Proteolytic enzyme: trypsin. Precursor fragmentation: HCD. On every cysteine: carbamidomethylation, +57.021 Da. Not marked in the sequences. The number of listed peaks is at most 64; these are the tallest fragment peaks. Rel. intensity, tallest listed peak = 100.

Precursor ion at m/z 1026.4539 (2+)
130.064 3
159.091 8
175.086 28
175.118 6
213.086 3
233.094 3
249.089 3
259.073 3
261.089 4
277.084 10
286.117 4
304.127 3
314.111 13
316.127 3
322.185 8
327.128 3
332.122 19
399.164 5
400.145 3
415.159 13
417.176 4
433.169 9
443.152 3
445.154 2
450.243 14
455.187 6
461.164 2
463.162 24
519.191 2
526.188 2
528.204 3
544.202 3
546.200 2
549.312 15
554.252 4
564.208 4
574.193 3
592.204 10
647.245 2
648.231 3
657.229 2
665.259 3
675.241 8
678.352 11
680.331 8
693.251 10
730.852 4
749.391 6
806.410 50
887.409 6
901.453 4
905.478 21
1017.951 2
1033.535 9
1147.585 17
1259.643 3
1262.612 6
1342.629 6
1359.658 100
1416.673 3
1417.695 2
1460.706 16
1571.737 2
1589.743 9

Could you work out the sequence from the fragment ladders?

The 2+ precursor at m/z 1026.4539 corresponds to a neutral mass of 2050.893 Da.

From a start of water plus a proton (19.018), the y ions read from the C-terminal end:
y1 175.118: +156.100 = R
y2 322.185: +147.067 = F
y3 450.243: +128.058 = Q
y4 549.312: +99.069 = V
y5 678.352: +129.040 = E
y6 749.391: +71.039 = A
y7 806.410: +57.019 = G
y8 905.478: +99.068 = V
y9 1033.535: +128.057 = Q
y10 1147.585: +114.050 = N
y11 1262.612: +115.027 = D
y12 1359.658: +97.046 = P
y13 1460.706: +101.048 = T
y14 1589.743: +129.037 = E
Step from the last y ion to MH+: 462.16 = an open gap

b ions, from the N-terminus, starting at a proton (1.007):
b2 277.084: +276.077 = a gap that could be E + M(+15.99)
b3 463.162: +186.078 = W
b4 592.204: +129.042 = E
b5 693.251: +101.047 = T

So far the sequence reads [276.077]WETPDNQVGAEVQFR, with masses in place of the unread parts.

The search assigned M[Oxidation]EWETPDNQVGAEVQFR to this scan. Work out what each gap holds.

276.077 = M[Oxidation]E (calculated 276.078)
The peptide's calculated mass is 2050.905 Da.

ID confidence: secure, 99%
Identified fragments:
| m/z | ion |
|---|---|
| 175.118 | y1 |
| 322.185 | y2 |
| 450.243 | y3 |
| 549.312 | y4 |
| 678.352 | y5 |
| 749.391 | y6 |
| 806.410 | y7 |
| 905.478 | y8 |
| 1033.535 | y9 |
| 1147.585 | y10 |
| 1262.612 | y11 |
| 1359.658 | y12 |
| 680.331 | y12^2 |
| 1460.706 | y13 |
| 730.852 | y13^2 |
| 1589.743 | y14 |
| 277.084 | b2 |
| 463.162 | b3 |
| 592.204 | b4 |
| 693.251 | b5 |
| 1342.629 | y12-NH3 |
| 1571.737 | y14-H2O |
| 213.086 | b2-CH4SO |
| 259.073 | b2-H2O |
| 399.164 | b3-CH4SO |
| 445.154 | b3-H2O |
| 528.204 | b4-CH4SO |
| 574.193 | b4-H2O |
| 675.241 | b5-H2O |
| 249.089 | a2 |
| 564.208 | a4 |
| 665.259 | a5 |
| 316.127 | int EW |
| 327.128 | int PDN |
| 417.176 | int WET |
| 455.187 | int PDNQ |
| 554.252 | int PDNQV |
| 159.091 | immonium W |